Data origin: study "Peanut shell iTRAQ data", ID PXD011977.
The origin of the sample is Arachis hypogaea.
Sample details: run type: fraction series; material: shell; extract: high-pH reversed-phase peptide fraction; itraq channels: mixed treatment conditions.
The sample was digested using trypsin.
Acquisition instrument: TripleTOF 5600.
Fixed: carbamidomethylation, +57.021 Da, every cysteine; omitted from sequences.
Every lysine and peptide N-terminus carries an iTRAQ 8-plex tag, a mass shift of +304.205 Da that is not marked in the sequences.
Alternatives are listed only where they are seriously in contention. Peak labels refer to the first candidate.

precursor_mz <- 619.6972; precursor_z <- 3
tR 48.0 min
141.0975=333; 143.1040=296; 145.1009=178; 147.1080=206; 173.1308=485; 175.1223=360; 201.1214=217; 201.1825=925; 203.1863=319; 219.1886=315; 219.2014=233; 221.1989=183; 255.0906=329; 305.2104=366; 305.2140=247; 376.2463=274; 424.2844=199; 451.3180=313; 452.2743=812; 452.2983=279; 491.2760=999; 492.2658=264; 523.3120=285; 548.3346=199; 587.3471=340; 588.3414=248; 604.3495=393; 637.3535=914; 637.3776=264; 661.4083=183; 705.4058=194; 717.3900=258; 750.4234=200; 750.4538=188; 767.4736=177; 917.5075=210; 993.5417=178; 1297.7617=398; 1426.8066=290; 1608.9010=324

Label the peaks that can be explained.
ion	m/z
b1	452.27
b2	523.31
b3	637.35
b4	750.42
b6	1297.76
b7	1426.81
b9-18	1608.90
a1	424.28
IKD internal	661.41
tag ion	305.21

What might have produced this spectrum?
{"FANIKDELSLV": "near certain, 99%"}

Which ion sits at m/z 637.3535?
Ion: b3. m/z: 637.3535. Corresponds to the first 3 residues (FAN), charge 1+.